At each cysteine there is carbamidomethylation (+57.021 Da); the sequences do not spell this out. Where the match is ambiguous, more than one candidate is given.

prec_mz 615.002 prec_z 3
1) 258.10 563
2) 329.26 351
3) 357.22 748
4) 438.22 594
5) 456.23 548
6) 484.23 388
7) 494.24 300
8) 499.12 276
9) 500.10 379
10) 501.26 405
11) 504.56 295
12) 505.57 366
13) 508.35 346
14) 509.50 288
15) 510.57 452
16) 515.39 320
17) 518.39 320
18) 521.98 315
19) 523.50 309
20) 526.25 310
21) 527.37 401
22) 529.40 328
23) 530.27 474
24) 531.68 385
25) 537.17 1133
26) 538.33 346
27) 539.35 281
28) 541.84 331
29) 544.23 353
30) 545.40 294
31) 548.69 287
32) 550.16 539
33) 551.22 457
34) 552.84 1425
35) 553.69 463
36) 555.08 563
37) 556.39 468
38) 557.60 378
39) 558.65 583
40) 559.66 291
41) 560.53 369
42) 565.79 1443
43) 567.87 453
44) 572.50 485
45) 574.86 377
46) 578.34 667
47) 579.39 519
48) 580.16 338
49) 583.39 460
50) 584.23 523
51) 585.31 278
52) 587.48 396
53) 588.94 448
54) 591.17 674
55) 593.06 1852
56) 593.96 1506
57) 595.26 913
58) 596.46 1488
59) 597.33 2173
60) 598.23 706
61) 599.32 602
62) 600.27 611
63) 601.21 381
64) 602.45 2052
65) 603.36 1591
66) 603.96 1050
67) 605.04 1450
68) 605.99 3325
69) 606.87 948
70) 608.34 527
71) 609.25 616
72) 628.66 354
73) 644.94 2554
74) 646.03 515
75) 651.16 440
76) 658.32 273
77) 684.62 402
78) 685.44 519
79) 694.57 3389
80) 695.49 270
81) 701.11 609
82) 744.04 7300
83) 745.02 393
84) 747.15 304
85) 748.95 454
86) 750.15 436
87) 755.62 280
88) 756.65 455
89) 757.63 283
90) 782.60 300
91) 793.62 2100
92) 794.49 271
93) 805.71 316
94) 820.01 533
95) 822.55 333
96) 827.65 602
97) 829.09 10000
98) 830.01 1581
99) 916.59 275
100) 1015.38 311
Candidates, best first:
1) SVAVVVASEDDIVAANKR, weak, 50%
2) SVAVVVASEDDLVAANKR, weak, 50%
Ion assignments (best match):
* 258.10 = b3+
* 357.22 = b4+
* 456.23 = b5+
* 537.17 = b11++ or b6-H2O+
* 565.79 = y10++
* 593.06 = b12++
* 644.94 = y12++
* 658.32 = y6+
* 694.57 = y13++
* 744.04 = y14++
* 793.62 = y15++
* 829.09 = y16++

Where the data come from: The sample analysed here came from Ceratopteris richardii. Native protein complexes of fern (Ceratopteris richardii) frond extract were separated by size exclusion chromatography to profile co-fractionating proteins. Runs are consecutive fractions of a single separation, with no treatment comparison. Conditions of this sample: run type: fraction series; material: frond extract; extract: native extract, size exclusion chromatography. For digestion, trypsin was used. MS/MS acquired on Orbitrap Fusion. Fragments were measured at unit resolution, so match them within 0.5 m/z.